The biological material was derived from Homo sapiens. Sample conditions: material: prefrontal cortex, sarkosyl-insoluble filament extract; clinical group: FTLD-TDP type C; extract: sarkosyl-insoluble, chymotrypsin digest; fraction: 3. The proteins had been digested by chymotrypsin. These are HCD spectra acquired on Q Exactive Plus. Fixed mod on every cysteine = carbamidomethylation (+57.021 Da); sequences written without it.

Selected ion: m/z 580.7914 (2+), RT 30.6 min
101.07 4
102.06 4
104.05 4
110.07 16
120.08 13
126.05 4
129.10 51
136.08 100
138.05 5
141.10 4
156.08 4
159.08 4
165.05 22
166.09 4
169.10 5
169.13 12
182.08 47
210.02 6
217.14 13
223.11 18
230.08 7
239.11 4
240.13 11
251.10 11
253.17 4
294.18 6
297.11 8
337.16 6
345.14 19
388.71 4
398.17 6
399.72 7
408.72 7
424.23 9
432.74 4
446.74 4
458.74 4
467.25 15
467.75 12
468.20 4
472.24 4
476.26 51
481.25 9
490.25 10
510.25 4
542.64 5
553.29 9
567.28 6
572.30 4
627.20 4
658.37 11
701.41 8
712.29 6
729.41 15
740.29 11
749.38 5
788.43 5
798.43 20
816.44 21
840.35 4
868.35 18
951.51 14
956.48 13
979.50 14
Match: IRKMEASYY
Estimated probability: 99%
Modified residues: none
Molecular formula: C52H81N13O15S
Calculated monoisotopic mass: 1159.5696 Da
Protein's organism: Homo sapiens
Residues the ladder does not order: I1-E5
Matched peaks: E immonium = 102.06, M immonium = 104.05, Y immonium = 136.08, y1 = 182.08, b2-NH3 = 253.17, y2 = 345.14, b7-H2O 2+ = 399.72, b7 2+ = 408.72, b8-H2O 2+ = 481.25, b8 2+ = 490.25, b5 = 658.37, a6 = 701.41, b6 = 729.41, b7-H2O = 798.43, b7 = 816.44, a8 = 951.51, b8 = 979.50